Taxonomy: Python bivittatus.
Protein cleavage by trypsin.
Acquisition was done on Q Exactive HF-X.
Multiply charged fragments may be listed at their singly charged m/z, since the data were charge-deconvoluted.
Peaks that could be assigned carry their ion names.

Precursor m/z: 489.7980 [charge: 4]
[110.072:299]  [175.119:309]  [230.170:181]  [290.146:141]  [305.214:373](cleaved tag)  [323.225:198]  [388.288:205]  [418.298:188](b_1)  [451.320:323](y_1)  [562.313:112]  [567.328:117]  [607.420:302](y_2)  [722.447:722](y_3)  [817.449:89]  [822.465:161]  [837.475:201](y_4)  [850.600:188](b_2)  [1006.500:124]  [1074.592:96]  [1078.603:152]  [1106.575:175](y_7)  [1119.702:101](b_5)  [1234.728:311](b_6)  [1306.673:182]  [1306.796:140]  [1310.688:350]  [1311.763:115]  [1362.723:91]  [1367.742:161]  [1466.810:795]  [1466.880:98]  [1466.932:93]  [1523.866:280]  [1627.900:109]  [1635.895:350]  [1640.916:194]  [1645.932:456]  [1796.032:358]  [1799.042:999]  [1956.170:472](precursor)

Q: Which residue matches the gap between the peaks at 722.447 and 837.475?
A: A gap of 115.028 fits aspartate (D), residue mass 115.027.

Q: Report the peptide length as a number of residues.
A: Number of residues: 9.

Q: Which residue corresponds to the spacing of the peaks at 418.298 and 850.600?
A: With a residue mass of 432.302, lysine (K) with a TMTpro tag matches the gap of 432.302.

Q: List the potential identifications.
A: [TMTpro]-IK[TMTpro]PGDDDRK[TMTpro] [99%]

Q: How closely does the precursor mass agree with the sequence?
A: Calculated m/z 489.7978 implies an error of +0.4 ppm.

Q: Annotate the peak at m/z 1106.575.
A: m/z 1106.575 represents y_7, namely the last 7 residues (PGDDDRK), charge 1+.

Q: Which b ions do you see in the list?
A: b1, b2, b5 and b6.